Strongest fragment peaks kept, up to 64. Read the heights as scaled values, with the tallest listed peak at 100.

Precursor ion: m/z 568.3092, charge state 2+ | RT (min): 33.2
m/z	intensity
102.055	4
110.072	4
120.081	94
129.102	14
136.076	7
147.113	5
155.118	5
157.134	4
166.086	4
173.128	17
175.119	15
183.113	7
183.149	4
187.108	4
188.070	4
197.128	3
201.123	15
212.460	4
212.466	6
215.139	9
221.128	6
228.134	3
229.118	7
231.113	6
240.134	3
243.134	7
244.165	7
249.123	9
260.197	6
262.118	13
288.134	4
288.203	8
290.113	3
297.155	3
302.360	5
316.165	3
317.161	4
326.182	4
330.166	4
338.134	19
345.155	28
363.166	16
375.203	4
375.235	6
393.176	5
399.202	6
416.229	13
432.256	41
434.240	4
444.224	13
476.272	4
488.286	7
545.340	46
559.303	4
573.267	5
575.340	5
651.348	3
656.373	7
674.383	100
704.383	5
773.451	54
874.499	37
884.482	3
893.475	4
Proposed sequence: GGFTVEIGSIR 0.99
Modifications: none; Theoretical neutral mass: 1134.6033 Da; Explained intensity: 75%; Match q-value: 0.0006
Peak identities: Imm-E (102.055); Imm-F (120.081); int. TV-28 (173.128); y1 (175.119); int. TV-18 (183.113); int. TV (201.123); int. EI-28 (215.139); int. FT-28 (221.128); int. VE (229.118); int. FT-18 (231.113); int. EI (243.134); int. FT (249.123); b3 (262.118); y2 (288.203); int. TVE (330.166); b4-18 (345.155); b4 (363.166); y3 (375.235); y4 (432.256); b5-18 (444.224); y5 (545.340); p-18^2 (559.303); b6-18 (573.267); y6-18 (656.373); y6 (674.383); y7 (773.451); y8 (874.499)

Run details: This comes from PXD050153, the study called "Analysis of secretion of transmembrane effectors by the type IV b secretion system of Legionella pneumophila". Origin (species): Legionella pneumophila. Proteolytic enzyme: trypsin. Spectra from Q Exactive, fragmentation method HCD.